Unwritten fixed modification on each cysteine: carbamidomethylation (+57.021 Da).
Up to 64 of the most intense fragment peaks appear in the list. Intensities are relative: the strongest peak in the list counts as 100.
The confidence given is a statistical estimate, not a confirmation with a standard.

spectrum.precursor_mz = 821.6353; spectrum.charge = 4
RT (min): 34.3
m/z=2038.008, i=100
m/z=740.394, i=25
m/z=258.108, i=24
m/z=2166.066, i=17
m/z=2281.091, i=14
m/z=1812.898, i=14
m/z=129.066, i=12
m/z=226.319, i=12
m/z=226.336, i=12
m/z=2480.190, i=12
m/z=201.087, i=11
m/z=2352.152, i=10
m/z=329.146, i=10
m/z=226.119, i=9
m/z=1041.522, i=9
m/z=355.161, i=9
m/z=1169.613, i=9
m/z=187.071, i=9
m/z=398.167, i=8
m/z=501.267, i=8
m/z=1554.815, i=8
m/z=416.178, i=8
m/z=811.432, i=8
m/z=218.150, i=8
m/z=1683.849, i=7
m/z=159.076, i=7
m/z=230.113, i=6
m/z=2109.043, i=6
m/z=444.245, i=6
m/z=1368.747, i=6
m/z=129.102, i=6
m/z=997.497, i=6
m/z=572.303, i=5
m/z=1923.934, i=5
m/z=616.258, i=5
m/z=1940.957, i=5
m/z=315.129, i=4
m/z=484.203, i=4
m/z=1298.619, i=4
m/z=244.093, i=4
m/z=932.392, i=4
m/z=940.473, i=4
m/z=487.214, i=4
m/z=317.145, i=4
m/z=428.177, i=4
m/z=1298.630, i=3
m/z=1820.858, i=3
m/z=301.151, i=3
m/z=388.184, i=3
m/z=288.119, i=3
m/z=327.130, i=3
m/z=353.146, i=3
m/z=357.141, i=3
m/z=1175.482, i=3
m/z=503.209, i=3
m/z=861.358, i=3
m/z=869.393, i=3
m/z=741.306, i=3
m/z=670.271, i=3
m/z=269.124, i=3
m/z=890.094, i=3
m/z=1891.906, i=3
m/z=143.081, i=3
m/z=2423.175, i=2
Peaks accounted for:
y2 218.150
y4 444.245
y5 501.267
y6 572.303
y8 740.394
y9 811.432
y10 940.473
y11 1041.522
y12 1169.613
y14 1368.747
y16 1554.815
y17 1683.849
y18 1812.898
y19 1940.957
y20 2038.008
y21 2109.043
y22 2166.066
y23 2281.091
y25 2423.175
y26 2480.190
y28 3+ 890.094
b2 129.066
b3 258.108
b4 329.146
b5 416.178
b6 487.214
b7 616.258
b10 861.358
b11 932.392
b14 1175.482
y1-H2O 129.102
y19-NH3 1923.934
b5-H2O 398.167
a3 230.113
a4 301.151
a5 388.184
internal-AA 143.081
internal-AS 159.076
internal-GE 187.071
internal-EA 201.087
internal-PQ 226.119
internal-ADG 244.093
internal-EAS 288.119
internal-GAAD 315.129
internal-STGA 317.145
internal-PQE 355.161
internal-PQEE 484.203
internal-PQEEGE 670.271
Match: AGEASAESTGAADGAPQEEGEAKKTEAPAAGPEAK 99%
PTMs: none; Chemical formula: C134H215N39O57; Theoretical neutral mass: 3282.5124 Da; Error: -0.1 ppm; Backbone bonds with an ion: 27 of 34; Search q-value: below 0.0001; Protein match: Brain acid soluble protein 1 (Basp1, Q05175)

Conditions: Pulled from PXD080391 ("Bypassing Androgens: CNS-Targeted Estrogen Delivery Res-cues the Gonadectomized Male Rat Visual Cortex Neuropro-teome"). Organism: Rattus norvegicus. Recorded for this sample: strain: Brown Norway; material: visual cortex. Proteolysis: trypsin. Data acquired on Orbitrap Exploris 480.